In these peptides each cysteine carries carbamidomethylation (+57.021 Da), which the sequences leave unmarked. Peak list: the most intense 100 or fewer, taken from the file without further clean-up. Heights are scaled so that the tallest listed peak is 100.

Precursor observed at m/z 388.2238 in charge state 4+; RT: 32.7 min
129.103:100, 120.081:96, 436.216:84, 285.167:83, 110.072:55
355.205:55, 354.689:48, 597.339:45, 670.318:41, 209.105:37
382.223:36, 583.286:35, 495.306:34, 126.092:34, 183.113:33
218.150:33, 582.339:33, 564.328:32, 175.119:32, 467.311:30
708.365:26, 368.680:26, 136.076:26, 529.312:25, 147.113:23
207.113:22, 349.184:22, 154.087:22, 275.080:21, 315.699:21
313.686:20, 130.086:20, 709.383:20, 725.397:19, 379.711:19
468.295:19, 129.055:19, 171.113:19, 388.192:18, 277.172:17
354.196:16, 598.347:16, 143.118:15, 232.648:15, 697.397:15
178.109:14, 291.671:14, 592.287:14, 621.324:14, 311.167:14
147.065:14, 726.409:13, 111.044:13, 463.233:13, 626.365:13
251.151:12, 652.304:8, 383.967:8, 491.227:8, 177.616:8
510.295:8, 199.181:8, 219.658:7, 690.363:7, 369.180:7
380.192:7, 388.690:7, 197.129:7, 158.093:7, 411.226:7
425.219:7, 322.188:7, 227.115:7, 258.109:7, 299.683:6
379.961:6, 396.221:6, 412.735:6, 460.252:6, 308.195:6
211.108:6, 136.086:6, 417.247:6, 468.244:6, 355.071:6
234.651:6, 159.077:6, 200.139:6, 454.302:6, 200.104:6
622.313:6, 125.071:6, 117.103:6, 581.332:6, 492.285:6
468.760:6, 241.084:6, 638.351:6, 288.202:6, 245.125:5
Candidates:
- [+42.0106]-KKLDAQVQELHAK	probable
Modified residues: acetylation on the N-terminus
Molecular formula: C68H116N20O21
Precursor mass error: +2.4 ppm
Share of listed intensity explained: 32%
Bond coverage: 9 of 12
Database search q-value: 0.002
Stretches of unproven order: K2-A5
Identified fragments: 147.113 is y(1)+, 218.150 is y(2)+, 355.205 is y(3)+, 178.109 is y(3)++, 468.295 is y(4)+, 234.651 is y(4)++, 597.339 is y(5)+, 725.397 is y(6)+, 412.735 is y(7)++, 171.113 is b(1)+, 299.683 is b(5)++, 129.103 is y(1)-H2O+, 130.086 is y(1)-NH3+, 200.139 is y(2)-H2O+, 708.365 is y(6)-NH3+, 354.196 is y(6)-H2O++, 354.689 is y(6)-NH3++, 510.295 is b(4)-NH3+, 581.332 is b(5)-NH3+, 709.383 is b(6)-NH3+, 468.760 is b(8)-NH3++, 143.118 is a(1)+, 383.967 is parent-NH3++++, 322.188 is internal-LHA, 380.192 is internal-ELH, 110.072 is imm(H), 598.347 is y(5)+ isotope

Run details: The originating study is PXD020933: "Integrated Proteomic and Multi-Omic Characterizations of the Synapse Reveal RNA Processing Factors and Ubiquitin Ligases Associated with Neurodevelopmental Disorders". Organisms in this study: Homo sapiens and Mus musculus. Conditions of this sample: material: cortex; genotype: wild type; treatment: immunoprecipitation with anti-CUL3; time: adult; extract: immunoprecipitate. Cleaved with trypsin. Instrument = Q Exactive; fragmentation = HCD.